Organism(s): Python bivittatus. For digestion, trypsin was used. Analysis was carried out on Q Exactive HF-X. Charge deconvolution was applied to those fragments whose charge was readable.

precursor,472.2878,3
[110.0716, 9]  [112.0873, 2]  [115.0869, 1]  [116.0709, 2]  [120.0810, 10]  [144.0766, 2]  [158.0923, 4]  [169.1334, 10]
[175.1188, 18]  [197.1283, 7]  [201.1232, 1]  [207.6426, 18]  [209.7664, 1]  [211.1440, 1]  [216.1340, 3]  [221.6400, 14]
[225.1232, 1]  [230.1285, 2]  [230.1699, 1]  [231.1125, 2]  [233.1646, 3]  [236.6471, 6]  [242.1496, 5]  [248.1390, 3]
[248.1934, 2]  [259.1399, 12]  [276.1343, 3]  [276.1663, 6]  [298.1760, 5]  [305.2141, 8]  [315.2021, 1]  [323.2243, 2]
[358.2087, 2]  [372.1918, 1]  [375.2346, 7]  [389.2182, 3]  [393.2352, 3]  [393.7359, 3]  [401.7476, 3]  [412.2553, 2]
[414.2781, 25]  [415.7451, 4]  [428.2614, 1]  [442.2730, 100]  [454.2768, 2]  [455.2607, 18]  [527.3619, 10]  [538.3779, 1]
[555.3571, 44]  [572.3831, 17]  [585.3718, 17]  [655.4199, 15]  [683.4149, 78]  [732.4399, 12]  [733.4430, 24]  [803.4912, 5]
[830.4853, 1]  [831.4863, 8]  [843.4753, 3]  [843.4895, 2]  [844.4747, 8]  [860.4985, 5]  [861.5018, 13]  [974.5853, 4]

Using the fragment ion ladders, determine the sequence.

A precursor at m/z 472.2878 with charge 3+ means a neutral mass of 1413.842 Da.

y series from the C-terminal end, starting value H2O + H+ (19.018):
y1 175.1188: +156.1010 = R
y2 276.1663: +101.0475 = T
y3 375.2346: +99.0683 = V
y5 585.3718: +210.1372 = a gap consistent with L/I + P
y6 732.4399: +147.0681 = F
y7 860.4985: +128.0586 = Q
Delta (MH+ - last y): 554.35 = a gap consistent with H + L/I, after taking off the terminal +304.21

b series, read from the N-terminus, beginning at a proton (1.007):
b1 442.2730: +441.2657 = H with the terminal +304.21
b2 555.3571: +113.0841 = L/I
b3 683.4149: +128.0578 = Q
b4 830.4853: +147.0704 = F

So far the sequence reads [TMTpro]-HLQF[210.1372]VTR, with masses in place of the unread parts. L is written for L/I.

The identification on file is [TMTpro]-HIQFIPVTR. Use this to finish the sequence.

The gap of 210.1372 is IP, calculated 210.137.
Total: 1413.842 Da calculated, 1413.842 Da from the precursor.

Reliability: confident
Ion assignments:
110.0716: immonium H
112.0873: immonium R-NH3
120.0810: immonium F
158.0923: y1-NH3
169.1334: internal PV-CO
175.1188: y1
197.1283: internal PV
201.1232: internal VT
211.1440: internal IP
221.6400: b1++
236.6471: y4++
242.1496: internal IQ
248.1390: internal QF-CO
259.1399: y2-NH3
276.1343: internal QF
276.1663: y2
298.1760: internal PVT
305.2141: intact tag
358.2087: y3-NH3
375.2346: y3
389.2182: internal IQF
414.2781: a1
415.7451: b4++
442.2730: b1
454.2768: y4-H2O
455.2607: y4-NH3
527.3619: a2
555.3571: b2
585.3718: y5
655.4199: a3
683.4149: b3
732.4399: y6
830.4853: b4
843.4753: y7-NH3
860.4985: y7